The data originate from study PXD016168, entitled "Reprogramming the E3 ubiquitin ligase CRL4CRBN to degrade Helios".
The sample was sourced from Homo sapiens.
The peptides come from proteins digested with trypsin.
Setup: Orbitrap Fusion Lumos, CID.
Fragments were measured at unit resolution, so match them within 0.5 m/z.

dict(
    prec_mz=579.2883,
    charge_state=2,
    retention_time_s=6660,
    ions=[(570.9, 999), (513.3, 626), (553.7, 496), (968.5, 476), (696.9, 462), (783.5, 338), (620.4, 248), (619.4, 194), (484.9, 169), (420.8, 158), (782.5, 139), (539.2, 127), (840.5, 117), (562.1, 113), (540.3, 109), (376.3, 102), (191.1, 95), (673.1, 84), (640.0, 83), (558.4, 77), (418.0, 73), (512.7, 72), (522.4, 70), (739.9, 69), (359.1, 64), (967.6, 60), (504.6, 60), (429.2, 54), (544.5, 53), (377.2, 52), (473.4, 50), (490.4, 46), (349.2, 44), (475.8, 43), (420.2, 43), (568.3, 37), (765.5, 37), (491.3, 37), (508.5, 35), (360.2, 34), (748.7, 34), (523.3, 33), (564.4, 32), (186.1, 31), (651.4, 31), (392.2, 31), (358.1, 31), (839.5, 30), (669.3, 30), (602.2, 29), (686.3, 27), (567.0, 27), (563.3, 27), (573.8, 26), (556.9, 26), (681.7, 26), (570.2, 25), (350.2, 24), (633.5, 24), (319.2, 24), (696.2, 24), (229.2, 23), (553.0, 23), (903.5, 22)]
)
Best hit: [+229.1629]-LFEYGQGD
Reliability: 98%
Elemental formula: C50[13C]4H77N10[15N]O17 | Monoisotopic mass: 1156.5603 Da | Share of listed intensity explained: 13% | Cleavages seen: 5 of 7 | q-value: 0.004 | Protein: Isoform 2 of Ubiquitin carboxyl-terminal hydrolase 42 (USP42, Q9H9J4-2) | Protein positions: 1309-1316
Interpreted peaks:
619.4 b3
782.5 b4
539.2 y5
376.3 y4
191.1 y2
359.1 y4-NH3
967.6 b6
490.4 b2
358.1 y4-H2O
839.5 b5
319.2 y3